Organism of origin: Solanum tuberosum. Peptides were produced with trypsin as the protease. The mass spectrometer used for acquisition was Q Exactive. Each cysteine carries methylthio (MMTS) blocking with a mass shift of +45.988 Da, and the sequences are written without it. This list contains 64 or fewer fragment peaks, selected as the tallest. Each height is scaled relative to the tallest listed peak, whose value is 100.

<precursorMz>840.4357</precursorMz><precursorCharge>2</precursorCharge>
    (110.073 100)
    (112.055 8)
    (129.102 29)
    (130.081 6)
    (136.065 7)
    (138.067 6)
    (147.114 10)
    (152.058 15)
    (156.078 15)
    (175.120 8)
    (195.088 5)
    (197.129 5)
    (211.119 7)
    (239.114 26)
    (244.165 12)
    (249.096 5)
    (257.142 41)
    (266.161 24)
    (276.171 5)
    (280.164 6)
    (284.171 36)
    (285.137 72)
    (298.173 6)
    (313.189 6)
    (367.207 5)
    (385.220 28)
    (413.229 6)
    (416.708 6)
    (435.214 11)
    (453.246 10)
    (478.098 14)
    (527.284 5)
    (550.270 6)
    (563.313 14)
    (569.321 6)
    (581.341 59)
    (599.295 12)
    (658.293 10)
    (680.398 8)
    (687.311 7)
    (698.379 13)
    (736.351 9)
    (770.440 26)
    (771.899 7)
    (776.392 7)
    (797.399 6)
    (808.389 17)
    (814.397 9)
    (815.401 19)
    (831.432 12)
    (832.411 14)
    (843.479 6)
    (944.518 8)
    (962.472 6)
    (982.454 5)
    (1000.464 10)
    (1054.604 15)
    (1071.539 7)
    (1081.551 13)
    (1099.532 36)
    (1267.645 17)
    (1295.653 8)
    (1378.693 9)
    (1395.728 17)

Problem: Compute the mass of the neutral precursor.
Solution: 1678.857 Da [(m/z − 1.00728) × 2].

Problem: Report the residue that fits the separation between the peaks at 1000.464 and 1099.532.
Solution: The spacing comes out at 99.068. That corresponds to valine (V), residue mass 99.068.

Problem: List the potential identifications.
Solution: HFKGEHTYVPVTHK
Conf.: 99%
Not ruled out: none

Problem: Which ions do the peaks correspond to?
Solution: immonium H (110.073) | b2 (285.137) | y5 (581.341) | a2 (257.142) | b9 (1099.532) | y2 (284.171) | y1-H2O (129.102) | y3 (385.220) | int(HT) (239.114) | y2-H2O (266.161) | y12 (1395.728) | y11 (1267.645) | y12 2+ (698.379) | b5 (599.295) | p-H2O 2+ (831.432) | b8 (1000.464) | y1 (147.114) | b12-H2O (1378.693) | b6 (736.351) | b11 (1295.653) | y8 (944.518) | y6 (680.398) | int(HT-CO) (211.119) | y13 2+ (771.899) | a9 (1071.539) | y7 (843.479) | b9 2+ (550.270) | b3 (413.229) | int(FK) (276.171) | y3-H2O (367.207) | b8-H2O (982.454) | int(VP) (197.129)

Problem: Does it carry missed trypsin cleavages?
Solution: The enzyme failed to cut after K3, giving a count of 1.

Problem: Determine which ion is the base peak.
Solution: You are looking at immonium H at m/z 110.073, which corresponds to the immonium ion of histidine.

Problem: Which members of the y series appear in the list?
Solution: y1, y2, y3, y5, y6, y7, y8, y11, y12 and y13.